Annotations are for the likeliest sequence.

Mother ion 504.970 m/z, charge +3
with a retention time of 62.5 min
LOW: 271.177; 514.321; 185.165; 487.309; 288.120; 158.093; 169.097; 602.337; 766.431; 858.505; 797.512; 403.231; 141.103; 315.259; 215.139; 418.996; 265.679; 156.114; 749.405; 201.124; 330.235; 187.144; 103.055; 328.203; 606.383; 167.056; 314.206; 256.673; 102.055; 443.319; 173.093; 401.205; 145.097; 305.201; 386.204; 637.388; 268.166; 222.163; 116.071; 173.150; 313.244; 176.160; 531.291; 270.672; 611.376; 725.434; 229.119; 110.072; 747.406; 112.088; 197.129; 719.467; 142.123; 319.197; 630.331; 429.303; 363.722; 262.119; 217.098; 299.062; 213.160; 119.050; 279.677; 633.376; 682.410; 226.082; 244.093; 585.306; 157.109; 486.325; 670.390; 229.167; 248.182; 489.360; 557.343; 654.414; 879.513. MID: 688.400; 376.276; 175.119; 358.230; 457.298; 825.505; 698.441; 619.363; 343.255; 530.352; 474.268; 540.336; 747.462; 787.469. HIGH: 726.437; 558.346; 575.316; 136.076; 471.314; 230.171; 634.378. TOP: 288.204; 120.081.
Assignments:
288.20: y2
726.44: b5
558.35: b3
575.32: y5
230.17: tag ion
688.40: y6
175.12: y1
457.30: b2
825.51: b6
698.44: a5
343.26: b1
530.35: a3
474.27: y4
540.34: b3-18
787.47: y7
271.18: y2-17
185.17: internal VI-28
288.12: internal TAD
158.09: y1-17
169.10: internal PA
858.51: y8
797.51: a6
403.23: y3
141.10: internal PA-28
315.26: a1
215.14: internal IT
201.12: internal DL-28
187.14: internal IT-28
314.21: internal VIT
173.09: internal TA
401.21: internal ITAD
145.10: internal TA-28
386.20: y3-17
637.39: b4-18
268.17: internal PAV
229.12: internal DL
112.09: imm R-17
197.13: internal IT-18
429.30: a2
213.16: internal VI
157.11: y1-18
670.39: y6-18
Possible peptides:
1. (tmt)-INTPAVITADLR [near certain, 99%]
Modifications: a TMT 6/10/11-plex tag on the N-terminus
Share of listed intensity explained: 59%
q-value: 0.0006
From protein: Electron transfer flavoprotein subunit beta (ETFB, A0A669ER09)
Protein's organism: Oreochromis niloticus
Observed mass: 1511.888 Da
Order not shown by the fragments: none

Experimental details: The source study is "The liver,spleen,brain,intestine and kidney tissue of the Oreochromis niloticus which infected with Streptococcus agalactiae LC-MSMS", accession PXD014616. Sample source (organism): Oreochromis niloticus niloticus. Conditions of this sample: fraction: 5. The digest was prepared with trypsin. The peptide ions were fragmented by HCD; the mass spectrometer was Q Exactive.